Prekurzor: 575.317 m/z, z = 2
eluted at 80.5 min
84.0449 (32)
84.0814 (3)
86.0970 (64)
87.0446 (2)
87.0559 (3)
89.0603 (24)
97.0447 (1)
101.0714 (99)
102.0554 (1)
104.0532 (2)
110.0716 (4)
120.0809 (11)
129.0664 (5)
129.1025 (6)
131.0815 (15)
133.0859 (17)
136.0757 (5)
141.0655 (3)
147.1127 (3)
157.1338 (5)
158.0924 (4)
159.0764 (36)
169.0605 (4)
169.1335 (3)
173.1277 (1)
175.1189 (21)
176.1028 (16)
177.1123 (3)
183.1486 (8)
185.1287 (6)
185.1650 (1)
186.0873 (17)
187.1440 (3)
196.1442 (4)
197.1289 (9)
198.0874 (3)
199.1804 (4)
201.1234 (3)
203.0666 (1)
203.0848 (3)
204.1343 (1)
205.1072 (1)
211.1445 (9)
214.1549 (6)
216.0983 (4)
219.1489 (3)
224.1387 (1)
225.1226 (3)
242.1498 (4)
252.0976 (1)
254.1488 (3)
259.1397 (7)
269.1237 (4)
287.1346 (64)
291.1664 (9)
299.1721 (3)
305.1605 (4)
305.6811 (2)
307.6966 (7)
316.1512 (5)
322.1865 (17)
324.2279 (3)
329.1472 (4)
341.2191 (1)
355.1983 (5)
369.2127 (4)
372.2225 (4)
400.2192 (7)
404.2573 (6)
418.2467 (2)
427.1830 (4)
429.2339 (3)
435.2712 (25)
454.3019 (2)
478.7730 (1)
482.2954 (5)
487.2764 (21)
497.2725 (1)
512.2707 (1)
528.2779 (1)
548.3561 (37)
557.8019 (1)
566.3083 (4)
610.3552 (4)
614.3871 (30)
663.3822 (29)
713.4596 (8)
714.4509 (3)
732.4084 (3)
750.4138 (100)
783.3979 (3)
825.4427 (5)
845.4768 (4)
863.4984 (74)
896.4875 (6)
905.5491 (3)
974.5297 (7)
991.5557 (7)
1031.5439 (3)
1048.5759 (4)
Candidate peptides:
- TGQLSDILFR | 0.99
Molecular formula: C51H84N14O16 | Monoisotopic mass: 1148.6190 Da | Backbone bonds with an ion: 9 of 9 | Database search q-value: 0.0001 | Taxon: Giardia intestinalis | Measured neutral mass: 1148.619 Da | Residues whose order the peaks leave open: none
Assigned peaks: 84.0449 -> immonium Q-NH3, 86.0970 -> immonium L/I, 101.0714 -> immonium Q, 120.0809 -> immonium F, 131.0815 -> a2, 141.0655 -> b2-H2O, 158.0924 -> y1-NH3, 159.0764 -> b2, 173.1277 -> internal LS-CO, 175.1189 -> y1, 186.0873 -> internal GQ, 201.1234 -> internal LS, 203.0666 -> internal SD, 214.1549 -> internal QL-CO, 242.1498 -> internal QL, 259.1397 -> a3, 269.1237 -> b3-H2O, 287.1346 -> b3, 299.1721 -> internal GQL, 305.1605 -> y2-NH3, 316.1512 -> internal LSD, 322.1865 -> y2, 372.2225 -> a4, 400.2192 -> b4, 418.2467 -> y3-NH3, 429.2339 -> internal LSDI, 435.2712 -> y3, 487.2764 -> y8-H2O++, 548.3561 -> y4, 566.3083 -> p-H2O++, 663.3822 -> y5, 732.4084 -> y6-H2O, 750.4138 -> y6, 863.4984 -> y7, 974.5297 -> y8-NH3, 991.5557 -> y8, 1031.5439 -> y9-NH3, 1048.5759 -> y9

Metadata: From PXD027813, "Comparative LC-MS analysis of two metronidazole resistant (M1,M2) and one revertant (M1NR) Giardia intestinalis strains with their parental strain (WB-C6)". The sample is from Giardia lamblia ATCC 50803. Recorded for this sample: material: trophozoite cells; medium: TYI-S-33; strain: WB-C6; genotype: parental, metronidazole sensitive. enzyme=trypsin. Measured on Q Exactive Plus (HCD).